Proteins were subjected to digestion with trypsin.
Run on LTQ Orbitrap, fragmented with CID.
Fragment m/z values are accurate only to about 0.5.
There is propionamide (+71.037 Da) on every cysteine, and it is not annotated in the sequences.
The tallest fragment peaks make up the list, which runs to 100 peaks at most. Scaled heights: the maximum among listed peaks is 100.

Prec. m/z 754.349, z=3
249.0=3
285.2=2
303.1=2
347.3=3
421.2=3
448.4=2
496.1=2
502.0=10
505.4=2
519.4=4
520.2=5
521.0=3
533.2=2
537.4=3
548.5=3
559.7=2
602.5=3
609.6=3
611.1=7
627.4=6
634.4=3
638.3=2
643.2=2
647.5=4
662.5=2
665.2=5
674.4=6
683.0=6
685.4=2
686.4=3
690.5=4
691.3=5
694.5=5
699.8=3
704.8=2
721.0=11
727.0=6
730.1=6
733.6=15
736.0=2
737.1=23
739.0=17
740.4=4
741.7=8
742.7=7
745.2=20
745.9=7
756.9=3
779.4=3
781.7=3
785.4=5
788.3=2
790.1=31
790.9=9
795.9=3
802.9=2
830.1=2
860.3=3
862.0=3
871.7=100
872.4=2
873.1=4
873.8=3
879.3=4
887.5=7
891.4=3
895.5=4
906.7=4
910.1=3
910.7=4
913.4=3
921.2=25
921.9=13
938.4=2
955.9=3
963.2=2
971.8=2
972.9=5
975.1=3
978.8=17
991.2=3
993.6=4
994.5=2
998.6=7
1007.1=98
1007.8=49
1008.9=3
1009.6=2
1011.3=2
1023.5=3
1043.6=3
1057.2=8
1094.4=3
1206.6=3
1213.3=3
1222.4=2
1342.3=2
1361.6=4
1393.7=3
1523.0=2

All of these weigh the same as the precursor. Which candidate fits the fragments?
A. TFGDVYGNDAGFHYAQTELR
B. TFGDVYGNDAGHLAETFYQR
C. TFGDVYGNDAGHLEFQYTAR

Pick C, TFGDVYGNDAGHLEFQYTAR.

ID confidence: 99%
Ion assignments: y_15++ 871.7; y_18++ 1007.1; y_14++ 790.1; y_16++ 921.2; y_17++ 978.8; b_14++ 739.0; y_19+++ 721.0; y_13-H2O+++ or b_5-H2O+ 502.0; b_5+ 520.2; y_6+ 785.4; b_7+ 740.4; b_2+ 249.0; y_3+ 347.3; b_4+ 421.2; y_5+ 638.3